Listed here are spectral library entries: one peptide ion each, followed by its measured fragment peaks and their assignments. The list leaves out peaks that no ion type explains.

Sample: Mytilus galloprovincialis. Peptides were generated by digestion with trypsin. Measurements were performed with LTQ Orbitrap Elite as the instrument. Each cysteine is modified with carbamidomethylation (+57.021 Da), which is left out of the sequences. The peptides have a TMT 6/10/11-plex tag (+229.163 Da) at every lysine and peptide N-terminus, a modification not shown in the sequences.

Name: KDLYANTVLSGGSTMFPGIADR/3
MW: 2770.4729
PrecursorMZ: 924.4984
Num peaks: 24
120.08 6 Imm-F
136.08 5 Imm-Y
175.12 19 y1
230.17 16 tag ion
582.35 4 b6²⁺
611.31 12 y6-NH3
628.34 33 y6
702.46 9 b2
775.41 7 y7
815.54 7 b3
906.44 11 y8
950.60 5 a4
978.60 10 b4
1049.64 8 b5
1094.53 11 y10
1151.55 9 y11
1163.68 30 b6
1208.57 43 y12
1264.73 8 b7
1295.61 100 y13
1363.78 8 b8
1408.69 65 y14
1507.74 15 y15
1608.80 9 y16
Certainty: 99%

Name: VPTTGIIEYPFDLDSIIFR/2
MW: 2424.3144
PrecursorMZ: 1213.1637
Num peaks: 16
175.12 13 y1
230.17 100 tag ion
301.24 47 a1
329.24 42 b1
360.16 10 int(PFD)
435.27 6 y3
635.39 64 y5
685.40 15 b5
798.49 11 b6
863.49 46 y7
1040.62 15 b8
1222.64 35 y10
1385.70 35 y11
1514.74 20 y12
1627.82 21 y13
1797.93 18 y15
Certainty: 99%

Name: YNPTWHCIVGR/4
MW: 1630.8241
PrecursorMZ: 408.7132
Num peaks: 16
110.07 38 Imm-H
133.04 6 Imm-C(cam)
136.08 100 Imm-Y
158.09 5 y1-NH3
175.12 14 y1
215.11 7 y2-NH3
230.17 12 tag ion
232.14 9 y2
298.10 2 int(HC)
314.18 3 y3-NH3
331.21 24 y3
444.29 17 y4
484.18 2 int(WHC)
604.32 55 b3
741.38 19 y6
927.46 7 y7
Certainty: 99%

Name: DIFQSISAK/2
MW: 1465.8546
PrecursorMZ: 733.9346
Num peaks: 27
120.08 10 Imm-F
216.10 4 int(QS)
230.17 76 tag ion
276.13 5 int(FQ)
345.20 100 b1
363.16 6 int(FQS)
376.28 26 y1
430.29 37 a2
447.31 24 y2
458.28 54 b2
534.34 53 y3
577.35 14 a3
605.35 49 b3
647.43 25 y4
716.45 4 y5-H2O
792.44 11 a5
802.43 10 b5-H2O
820.44 77 b5
845.49 10 y6-NH3
862.52 30 y6
905.53 7 a6
915.51 9 b6-H2O
933.52 21 b6
1009.59 37 y7
1020.55 26 b7
1091.59 6 b8
1122.67 18 y8
Certainty: 99%

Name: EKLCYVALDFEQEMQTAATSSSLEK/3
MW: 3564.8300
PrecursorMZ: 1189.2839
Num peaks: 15
101.07 17 Imm-Q
230.17 50 tag ion
376.28 43 y1
505.32 33 y2
792.47 24 y5
879.50 43 y6
980.54 74 y7
1051.58 78 y8
1122.61 56 y9
1152.63 48 b5
1223.66 100 y10
1251.71 74 b6
1322.75 80 b7
1351.72 60 y11
1550.87 87 b9
Certainty: 99%